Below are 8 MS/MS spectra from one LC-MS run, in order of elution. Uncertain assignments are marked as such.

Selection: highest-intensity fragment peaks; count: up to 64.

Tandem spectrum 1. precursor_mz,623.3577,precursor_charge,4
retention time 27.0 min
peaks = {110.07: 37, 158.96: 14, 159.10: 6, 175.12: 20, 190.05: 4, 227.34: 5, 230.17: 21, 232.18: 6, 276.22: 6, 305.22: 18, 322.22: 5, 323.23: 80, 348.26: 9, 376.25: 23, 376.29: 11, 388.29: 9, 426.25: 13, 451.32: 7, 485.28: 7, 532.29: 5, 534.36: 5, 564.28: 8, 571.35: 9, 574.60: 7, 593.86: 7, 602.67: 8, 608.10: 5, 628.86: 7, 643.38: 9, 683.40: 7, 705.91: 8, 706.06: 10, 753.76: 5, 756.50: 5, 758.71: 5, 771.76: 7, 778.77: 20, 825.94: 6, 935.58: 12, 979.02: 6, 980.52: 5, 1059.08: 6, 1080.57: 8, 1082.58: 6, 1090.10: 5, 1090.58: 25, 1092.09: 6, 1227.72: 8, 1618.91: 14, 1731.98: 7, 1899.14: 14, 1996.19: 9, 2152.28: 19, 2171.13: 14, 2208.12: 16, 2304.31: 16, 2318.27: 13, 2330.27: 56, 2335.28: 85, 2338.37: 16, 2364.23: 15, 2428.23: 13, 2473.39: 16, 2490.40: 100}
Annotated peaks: none
Proposed peptide: no peptide assigned

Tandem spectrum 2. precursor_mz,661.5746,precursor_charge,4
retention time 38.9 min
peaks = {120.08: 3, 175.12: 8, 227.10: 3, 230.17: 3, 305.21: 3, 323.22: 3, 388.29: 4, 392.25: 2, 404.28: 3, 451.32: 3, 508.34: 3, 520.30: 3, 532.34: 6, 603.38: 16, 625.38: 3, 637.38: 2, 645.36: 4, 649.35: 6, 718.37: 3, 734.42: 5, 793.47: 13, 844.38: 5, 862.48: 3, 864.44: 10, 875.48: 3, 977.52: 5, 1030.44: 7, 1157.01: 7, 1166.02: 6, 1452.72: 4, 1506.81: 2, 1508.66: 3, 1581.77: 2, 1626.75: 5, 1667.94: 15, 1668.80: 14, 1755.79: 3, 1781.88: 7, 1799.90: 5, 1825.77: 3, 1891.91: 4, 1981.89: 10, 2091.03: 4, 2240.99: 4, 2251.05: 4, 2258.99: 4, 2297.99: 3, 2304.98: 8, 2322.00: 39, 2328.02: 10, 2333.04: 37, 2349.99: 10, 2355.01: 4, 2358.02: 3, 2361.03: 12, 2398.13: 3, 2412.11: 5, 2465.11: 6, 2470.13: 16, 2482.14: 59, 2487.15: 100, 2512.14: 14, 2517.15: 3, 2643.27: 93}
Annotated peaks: none
Proposed peptide: no confident match

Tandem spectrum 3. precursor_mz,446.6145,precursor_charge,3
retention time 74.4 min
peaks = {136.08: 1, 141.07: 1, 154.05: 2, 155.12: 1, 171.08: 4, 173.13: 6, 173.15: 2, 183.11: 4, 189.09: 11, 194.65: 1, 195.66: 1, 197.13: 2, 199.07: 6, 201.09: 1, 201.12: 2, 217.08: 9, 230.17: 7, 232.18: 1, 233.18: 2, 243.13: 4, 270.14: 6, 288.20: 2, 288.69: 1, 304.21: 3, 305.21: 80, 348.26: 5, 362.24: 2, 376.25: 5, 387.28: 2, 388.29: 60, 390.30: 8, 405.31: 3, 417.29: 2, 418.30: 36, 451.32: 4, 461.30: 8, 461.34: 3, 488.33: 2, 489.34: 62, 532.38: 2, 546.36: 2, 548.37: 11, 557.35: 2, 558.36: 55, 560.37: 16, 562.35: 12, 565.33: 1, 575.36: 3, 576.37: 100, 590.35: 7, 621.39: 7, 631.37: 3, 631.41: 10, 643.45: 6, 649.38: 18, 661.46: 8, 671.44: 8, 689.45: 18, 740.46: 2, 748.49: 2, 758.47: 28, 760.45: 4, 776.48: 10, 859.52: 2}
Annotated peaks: 451.32 = y1 +K[+304.2071]; 548.37 = y2 +P; 661.46 = y3 +I; 748.49 = y4 +S; 418.30 = b1 +[+304.2071]-L; 590.35 = b3 +GD; 643.45 = y3-H2O; 390.30 = a1; 562.35 = a3; 305.21 = whole tag
Proposed peptide: [+304.2071]-LGDSIPK[+304.2071] (tentative, 40%) or [+304.2071]-IGSDPLK[+304.2071] (speculative, 20%)

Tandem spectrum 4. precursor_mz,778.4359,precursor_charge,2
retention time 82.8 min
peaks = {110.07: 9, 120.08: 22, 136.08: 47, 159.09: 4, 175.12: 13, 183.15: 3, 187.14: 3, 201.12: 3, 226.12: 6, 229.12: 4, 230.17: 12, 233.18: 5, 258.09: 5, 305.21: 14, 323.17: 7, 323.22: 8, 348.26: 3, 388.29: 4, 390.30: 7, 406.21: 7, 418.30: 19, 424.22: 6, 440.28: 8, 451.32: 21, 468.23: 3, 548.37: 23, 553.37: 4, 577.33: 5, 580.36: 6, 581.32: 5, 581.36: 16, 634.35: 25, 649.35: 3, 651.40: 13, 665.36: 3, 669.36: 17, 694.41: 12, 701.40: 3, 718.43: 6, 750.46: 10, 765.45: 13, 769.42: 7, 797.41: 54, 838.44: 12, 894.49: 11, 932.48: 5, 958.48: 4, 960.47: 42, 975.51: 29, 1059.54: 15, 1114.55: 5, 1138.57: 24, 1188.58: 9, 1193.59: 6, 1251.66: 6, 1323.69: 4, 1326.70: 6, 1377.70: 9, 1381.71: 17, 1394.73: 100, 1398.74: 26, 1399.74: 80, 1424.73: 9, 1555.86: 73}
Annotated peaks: 175.12 = y1 +R; 718.43 = y6; 975.51 = y8 +PC[+57.0215]; 1138.57 = y9 +Y; 418.30 = b1 +[+304.2071]-L; 581.36 = b2 +Y; 838.44 = b4 +PC[+57.0215]; 701.40 = y6-NH3; 958.48 = y8-NH3; 390.30 = a1; 553.37 = a2; 1555.86 = p; 468.23 = internal-PC[+57.0215]PL; 120.08 = imm(F); 136.08 = imm(Y); 305.21 = whole tag
Proposed peptide: [+304.2071]-LYPC[+57.0215]PLFSVR (good, 90%)
Molecular formula: C67[13C]7H115N15[15N]2O17S
Backbone bonds with an ion: 4 of 9
Protein's organism: Rattus norvegicus
Order not shown by the fragments: P3-C4, P5-V9

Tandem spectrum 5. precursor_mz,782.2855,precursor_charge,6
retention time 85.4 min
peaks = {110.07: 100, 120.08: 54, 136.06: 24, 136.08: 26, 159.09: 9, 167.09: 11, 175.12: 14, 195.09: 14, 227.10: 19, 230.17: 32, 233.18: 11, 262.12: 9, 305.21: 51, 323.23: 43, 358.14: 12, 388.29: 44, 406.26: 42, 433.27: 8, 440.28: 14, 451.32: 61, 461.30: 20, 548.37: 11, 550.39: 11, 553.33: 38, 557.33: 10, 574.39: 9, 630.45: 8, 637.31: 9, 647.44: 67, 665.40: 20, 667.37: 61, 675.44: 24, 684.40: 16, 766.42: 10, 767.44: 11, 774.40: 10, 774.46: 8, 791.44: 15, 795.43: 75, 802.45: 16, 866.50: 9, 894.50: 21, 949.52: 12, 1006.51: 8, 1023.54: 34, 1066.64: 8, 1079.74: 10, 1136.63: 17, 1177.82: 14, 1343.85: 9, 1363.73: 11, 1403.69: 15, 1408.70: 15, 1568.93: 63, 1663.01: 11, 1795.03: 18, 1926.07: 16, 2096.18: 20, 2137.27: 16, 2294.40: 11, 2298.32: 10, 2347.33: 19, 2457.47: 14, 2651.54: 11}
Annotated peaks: none
Proposed peptide: no reliable match

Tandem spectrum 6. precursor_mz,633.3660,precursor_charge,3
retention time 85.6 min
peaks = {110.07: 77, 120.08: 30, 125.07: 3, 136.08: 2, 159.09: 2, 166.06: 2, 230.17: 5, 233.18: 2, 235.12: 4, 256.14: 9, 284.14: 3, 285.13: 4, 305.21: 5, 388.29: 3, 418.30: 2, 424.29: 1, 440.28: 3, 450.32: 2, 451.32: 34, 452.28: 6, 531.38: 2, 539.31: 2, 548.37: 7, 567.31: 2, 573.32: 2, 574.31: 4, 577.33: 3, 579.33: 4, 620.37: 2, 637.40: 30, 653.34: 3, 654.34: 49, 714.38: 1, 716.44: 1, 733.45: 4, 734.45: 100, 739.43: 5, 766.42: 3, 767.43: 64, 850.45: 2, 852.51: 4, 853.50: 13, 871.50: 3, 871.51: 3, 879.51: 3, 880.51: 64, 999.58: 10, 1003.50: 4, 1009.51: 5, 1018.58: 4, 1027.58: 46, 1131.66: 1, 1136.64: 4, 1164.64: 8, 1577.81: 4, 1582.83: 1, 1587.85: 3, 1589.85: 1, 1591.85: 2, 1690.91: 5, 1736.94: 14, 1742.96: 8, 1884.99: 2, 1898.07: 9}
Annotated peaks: 451.32 = y1 +K[+304.2071]; 637.40 = y2 +W; 734.45 = y3 +P; 871.51 = y4 +H; 1018.58 = y5 +F; 1131.66 = y6 +I; 452.28 = b1 +[+304.2071]-F; 539.31 = b2 +S; 654.34 = b3 +D; 767.43 = b4 +I; 880.51 = b5 +I; 1027.58 = b6 +F; 1164.64 = b7 +H; 620.37 = y2-NH3; 716.44 = y3-H2O; 853.50 = y4-H2O; 424.29 = a1; 739.43 = a4; 852.51 = a5; 999.58 = a6; 1136.64 = a7; 1898.07 = p; 235.12 = internal-HP; 284.14 = internal-PW; 285.13 = internal-FH; 110.07 = imm(H); 120.08 = imm(F); 159.09 = imm(W); 305.21 = whole tag
Proposed peptide: [+304.2071]-FSDIIFHPWK[+304.2071] (firm, 99%)
Molecular formula: C81[13C]14H138N16[15N]4O20
Backbone bonds with an ion: 9 of 9
Order not shown by the fragments: none

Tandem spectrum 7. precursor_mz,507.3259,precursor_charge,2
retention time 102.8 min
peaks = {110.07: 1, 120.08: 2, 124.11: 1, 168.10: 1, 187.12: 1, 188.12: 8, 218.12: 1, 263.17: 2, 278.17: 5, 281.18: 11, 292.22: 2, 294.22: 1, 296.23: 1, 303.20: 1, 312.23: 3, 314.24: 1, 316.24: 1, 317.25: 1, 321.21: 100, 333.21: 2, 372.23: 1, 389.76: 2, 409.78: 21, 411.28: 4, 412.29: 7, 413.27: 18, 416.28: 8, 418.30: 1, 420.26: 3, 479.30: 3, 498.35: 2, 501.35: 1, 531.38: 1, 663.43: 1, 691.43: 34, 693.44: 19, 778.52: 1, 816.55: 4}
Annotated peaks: none
Proposed peptide: no confident match

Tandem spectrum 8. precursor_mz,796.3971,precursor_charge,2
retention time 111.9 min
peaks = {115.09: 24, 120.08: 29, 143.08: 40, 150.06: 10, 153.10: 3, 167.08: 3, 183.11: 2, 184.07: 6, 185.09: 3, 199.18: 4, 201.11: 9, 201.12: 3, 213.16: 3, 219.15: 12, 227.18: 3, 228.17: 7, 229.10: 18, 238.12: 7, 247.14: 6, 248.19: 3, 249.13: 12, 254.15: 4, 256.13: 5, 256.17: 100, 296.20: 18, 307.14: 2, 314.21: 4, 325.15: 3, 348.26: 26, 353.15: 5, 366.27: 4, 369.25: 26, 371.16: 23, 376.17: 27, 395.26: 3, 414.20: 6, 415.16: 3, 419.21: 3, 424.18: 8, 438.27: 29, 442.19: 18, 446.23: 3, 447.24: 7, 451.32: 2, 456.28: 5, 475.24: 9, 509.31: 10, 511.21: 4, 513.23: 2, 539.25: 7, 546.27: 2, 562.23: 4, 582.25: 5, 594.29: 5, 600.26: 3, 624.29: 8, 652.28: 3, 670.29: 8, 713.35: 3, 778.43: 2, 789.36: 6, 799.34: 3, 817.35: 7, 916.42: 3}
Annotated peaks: none
Proposed peptide: unknown

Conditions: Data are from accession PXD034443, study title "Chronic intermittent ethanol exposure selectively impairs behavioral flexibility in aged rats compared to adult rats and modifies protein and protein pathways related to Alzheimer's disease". Species: Rattus norvegicus. enzyme=trypsin. What were the spectra measured on? Q Exactive HF.